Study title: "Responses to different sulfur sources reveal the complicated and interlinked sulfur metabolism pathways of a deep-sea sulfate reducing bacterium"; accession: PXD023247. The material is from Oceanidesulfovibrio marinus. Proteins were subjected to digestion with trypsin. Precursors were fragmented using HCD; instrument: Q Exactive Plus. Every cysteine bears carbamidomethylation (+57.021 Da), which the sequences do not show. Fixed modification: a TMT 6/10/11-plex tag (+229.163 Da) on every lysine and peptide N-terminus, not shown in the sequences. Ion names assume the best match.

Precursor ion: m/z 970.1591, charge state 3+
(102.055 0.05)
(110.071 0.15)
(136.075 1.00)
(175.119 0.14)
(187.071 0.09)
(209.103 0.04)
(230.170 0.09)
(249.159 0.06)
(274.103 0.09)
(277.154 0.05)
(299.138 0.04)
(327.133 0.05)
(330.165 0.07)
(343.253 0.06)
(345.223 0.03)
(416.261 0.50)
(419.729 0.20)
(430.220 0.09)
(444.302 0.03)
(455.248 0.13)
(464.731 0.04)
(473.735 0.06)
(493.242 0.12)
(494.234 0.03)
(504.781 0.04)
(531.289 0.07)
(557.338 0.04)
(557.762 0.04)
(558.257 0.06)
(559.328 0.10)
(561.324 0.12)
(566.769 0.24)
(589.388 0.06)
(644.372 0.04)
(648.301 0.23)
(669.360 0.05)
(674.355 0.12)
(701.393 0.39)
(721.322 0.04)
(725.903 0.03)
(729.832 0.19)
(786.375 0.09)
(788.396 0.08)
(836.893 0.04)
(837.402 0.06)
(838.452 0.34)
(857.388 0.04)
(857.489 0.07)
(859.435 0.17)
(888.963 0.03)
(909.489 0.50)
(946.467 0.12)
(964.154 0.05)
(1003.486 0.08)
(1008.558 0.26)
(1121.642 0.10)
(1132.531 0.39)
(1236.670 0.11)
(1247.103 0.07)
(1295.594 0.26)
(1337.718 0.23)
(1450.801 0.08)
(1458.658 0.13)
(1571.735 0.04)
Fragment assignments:
y1	175.119
y3	345.223
y4	416.261
y5	531.289
y6	644.372
y7	701.393
y8	838.452
y8^2	419.729
y9	909.489
y9^2	455.248
y10	1008.558
y10^2	504.781
y11	1121.642
y11^2	561.324
y12	1236.670
y13	1337.718
y13^2	669.360
y14	1450.801
y14^2	725.903
y16^2	888.963
b1	343.253
b2	444.302
b3	559.328
b4	674.355
b5	788.396
b6	859.435
b7	946.467
b8	1003.486
b9	1132.531
b10	1295.594
b11	1458.658
b12	1571.735
b21^2	1247.103
prec-18^3	964.154
int GE	187.071
int AH	209.103
int YI-28	249.159
int SGE	274.103
int YI	277.154
int YY-28	299.138
int YY	327.133
int ITD	330.165
imm. E	102.055
imm. H	110.071
imm. Y	136.075
tag ion	230.170
Putative peptide: LTDDNASGEYYITDLVAHGLDAGLR
Conf.: confident, 99%
Modified residues: only the fixed ones
Formula: C124[13C]4H199N32[15N]O44
Precursor error: +3.5 ppm
Bonds covered: 23 of 24
Measured neutral mass: 2907.455 Da